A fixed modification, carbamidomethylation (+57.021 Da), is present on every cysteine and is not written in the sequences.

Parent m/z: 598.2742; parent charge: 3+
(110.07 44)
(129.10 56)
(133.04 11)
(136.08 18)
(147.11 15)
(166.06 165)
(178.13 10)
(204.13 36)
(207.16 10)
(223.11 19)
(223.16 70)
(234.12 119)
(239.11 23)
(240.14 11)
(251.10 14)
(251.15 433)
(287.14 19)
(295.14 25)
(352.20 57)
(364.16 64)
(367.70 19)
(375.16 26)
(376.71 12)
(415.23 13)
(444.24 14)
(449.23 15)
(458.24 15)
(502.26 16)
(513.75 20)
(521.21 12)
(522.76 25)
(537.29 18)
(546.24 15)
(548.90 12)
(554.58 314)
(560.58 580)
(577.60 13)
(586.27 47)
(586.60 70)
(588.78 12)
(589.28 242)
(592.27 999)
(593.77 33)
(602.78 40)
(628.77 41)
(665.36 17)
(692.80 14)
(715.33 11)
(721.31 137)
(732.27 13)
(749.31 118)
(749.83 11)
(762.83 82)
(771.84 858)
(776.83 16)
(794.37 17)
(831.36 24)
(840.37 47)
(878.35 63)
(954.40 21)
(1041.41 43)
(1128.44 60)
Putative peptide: IHTGQKSYECPQCGK, probability 99%
Precursor error: -1.4 ppm
Cleavages seen: 13 of 14
Neutral mass: 1791.801 Da
Fragment annotation:
110.07 → imm. H
129.10 → y1-H2O
133.04 → imm. C(cam)
136.08 → imm. Y
147.11 → y1
204.13 → y2
223.11 → SY-CO internal
223.16 → a2
239.11 → HT internal
251.10 → SY internal
251.15 → b2
287.14 → TGQ internal
295.14 → y5++
352.20 → b3
364.16 → y3
367.70 → b7-H2O++
375.16 → y6++
376.71 → b7++
415.23 → TGQK internal
449.23 → b8-H2O++
458.24 → b8++
513.75 → b9-H2O++
521.21 → y8++
522.76 → b9++
560.58 → y14+++
589.28 → y5
592.27 → precursor-H2O+++
593.77 → b10-H2O++
602.78 → b10++
628.77 → y10++
692.80 → y11++
715.33 → b12++
721.31 → y12++
749.31 → y6
762.83 → y13-H2O++
771.84 → y13++
831.36 → y14-H2O++
840.37 → y14++
878.35 → y7
1041.41 → y8
1128.44 → y9

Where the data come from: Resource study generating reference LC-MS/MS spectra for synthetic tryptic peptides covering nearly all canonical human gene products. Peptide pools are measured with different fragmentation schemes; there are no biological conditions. Experimental condition: run type: standard. Fragmentation by HCD. No biological sample was used; the peptides were synthesised.